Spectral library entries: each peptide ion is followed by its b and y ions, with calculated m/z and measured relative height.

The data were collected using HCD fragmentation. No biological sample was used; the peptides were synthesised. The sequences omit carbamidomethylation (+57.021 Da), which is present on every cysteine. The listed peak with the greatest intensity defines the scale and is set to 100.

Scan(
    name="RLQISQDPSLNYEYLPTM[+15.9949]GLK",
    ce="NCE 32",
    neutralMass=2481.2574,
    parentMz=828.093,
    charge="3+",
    Mz=[147.113,317.218,331.681,398.251,464.254,511.335,513.272,565.301,598.367,626.836,662.354,708.367,726.426,775.438,841.453,938.502,938.505,1025.537,1067.544,1138.621,1230.608,1252.664,1344.650],
    I=[8,8,7,11,4,25,7,7,66,10,96,22,21,30,100,34,34,38,22,21,12,20,8],
    ion=["y1","y3","y6^2","b3","y4","b4","b9^2","y5","b5","b11^2","y6","b12^2","b6","y7","b7","y8","b8","b9","y9","b10","y10","b11","y11"]
)

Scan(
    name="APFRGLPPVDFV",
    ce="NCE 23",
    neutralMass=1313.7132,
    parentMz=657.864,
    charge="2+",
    Mz=[118.086,265.155,370.216,380.182,418.742,468.277,525.790,576.303,599.324,622.345,642.372,673.356,739.425,935.546,1050.573,1197.641],
    I=[4,34,5,13,13,9,70,6,77,8,100,92,12,46,71,5],
    ion=["y1","y2","b7^2","y3","b8^2","b9^2","b10^2","y5","b11^2","y11^2","b6","y6","b7","b9","b10","b11"]
)

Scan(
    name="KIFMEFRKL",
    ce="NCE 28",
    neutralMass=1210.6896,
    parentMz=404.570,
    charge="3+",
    Mz=[132.102,242.186,260.197,282.187,346.708,389.255,412.228,416.298,476.757,485.763,520.295,540.805,542.305,563.366,649.338,692.409,823.449,952.507,970.518],
    I=[26,4,4,34,4,8,22,12,7,94,6,4,49,61,3,95,100,5,43],
    ion=["y1","b2","y2","y4^2","y5^2","b3","y6^2","y3","b7^2","y7^2","b4","b8^2","y8^2","y4","b5","y5","y6","b7","y7"]
)

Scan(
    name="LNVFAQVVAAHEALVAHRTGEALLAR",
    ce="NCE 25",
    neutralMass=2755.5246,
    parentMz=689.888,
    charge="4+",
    Mz=[175.119,228.134,327.203,474.271,493.791,543.361,545.308,562.320,581.992,597.839,605.671,629.350,640.343,647.373,662.373,673.367,675.862,695.396,695.717,703.915,732.404,738.082,739.434,761.761,772.435,803.955,810.784,843.806,872.484,881.821,885.986,908.003,943.521,993.056,1042.590,1106.619,1142.138,1143.111],
    I=[2,76,26,3,1,1,5,1,3,3,2,8,1,2,13,1,1,13,14,2,11,19,4,70,1,3,100,50,6,14,1,5,8,8,3,1,1,1],
    ion=["y1","b2","b3","b4","y9^2","y5","b5","y10^2","y16^3","y11^2","y17^3","y18^3","b12^2","y12^2","y19^3","b6","b13^2","y20^3","b20^3","y13^2","b14^2","y21^3","y14^2","y22^3","b7","y15^2","y23^3","y24^3","y16^2","y25^3","b17^2","y17^2","y18^2","y19^2","y20^2","y21^2","y22^2","b22^2"]
)